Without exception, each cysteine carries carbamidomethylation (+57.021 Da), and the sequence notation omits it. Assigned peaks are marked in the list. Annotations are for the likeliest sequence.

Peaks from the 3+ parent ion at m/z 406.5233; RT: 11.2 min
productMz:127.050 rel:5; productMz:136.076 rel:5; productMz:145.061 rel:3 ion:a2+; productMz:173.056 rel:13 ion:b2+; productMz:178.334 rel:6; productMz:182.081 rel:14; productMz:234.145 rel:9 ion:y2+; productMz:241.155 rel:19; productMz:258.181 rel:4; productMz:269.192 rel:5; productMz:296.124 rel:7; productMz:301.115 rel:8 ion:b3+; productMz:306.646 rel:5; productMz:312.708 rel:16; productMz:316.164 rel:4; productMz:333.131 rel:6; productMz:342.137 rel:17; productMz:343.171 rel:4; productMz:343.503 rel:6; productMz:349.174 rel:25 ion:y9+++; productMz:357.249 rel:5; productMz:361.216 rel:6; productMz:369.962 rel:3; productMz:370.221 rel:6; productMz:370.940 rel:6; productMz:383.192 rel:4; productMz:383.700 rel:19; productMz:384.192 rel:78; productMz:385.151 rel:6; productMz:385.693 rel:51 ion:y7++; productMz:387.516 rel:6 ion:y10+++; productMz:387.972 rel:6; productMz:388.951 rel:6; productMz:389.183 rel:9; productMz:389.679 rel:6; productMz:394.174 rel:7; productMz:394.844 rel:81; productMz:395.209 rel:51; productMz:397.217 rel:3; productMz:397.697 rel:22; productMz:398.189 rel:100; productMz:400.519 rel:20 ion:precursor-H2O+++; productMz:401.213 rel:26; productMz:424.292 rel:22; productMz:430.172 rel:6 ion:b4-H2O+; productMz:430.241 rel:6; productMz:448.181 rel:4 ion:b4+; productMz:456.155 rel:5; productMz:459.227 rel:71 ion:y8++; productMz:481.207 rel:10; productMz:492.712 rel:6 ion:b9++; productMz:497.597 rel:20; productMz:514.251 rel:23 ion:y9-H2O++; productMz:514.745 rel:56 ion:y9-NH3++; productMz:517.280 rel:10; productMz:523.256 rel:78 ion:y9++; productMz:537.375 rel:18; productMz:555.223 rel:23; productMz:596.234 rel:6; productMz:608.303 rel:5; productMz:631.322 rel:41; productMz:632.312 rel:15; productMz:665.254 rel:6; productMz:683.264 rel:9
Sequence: GDQFGHVNESK - 0.90
Mods: none; Calculated monoisotopic mass: 1216.5473 Da; Precursor error: +0.7 ppm; Bonds covered: 5 of 10; From protein: Arginine--tRNA ligase (argS, Q932F6); Organism: Staphylococcus aureus; Neutral mass: 1216.548 Da

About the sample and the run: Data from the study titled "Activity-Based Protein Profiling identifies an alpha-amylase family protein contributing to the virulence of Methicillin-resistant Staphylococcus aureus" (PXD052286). The sample is from Staphylococcus aureus. Activity-based protein profiling was used to find active retaining glycosidases in methicillin-resistant Staphylococcus aureus as possible drug targets. Live USA300 JE2 cells were labelled with a cocktail of three biotinylated glycosidase probes or with DMSO vehicle, in three biological replicates, and the probe-bound proteins were enriched on streptavidin and identified by LC-MS/MS. Candidate enzymes were then tested by CRISPRi silencing for growth, biofilm formation and virulence. Recorded for this sample: strain: USA300 JE2; material: cells; medium: tryptic soy agar with 100 mM MgCl2; time: 24 h growth; extract: streptavidin enrichment of probe-labelled proteins. enzyme=trypsin. Fragmentation was carried out by CID, with LTQ Orbitrap as the instrument.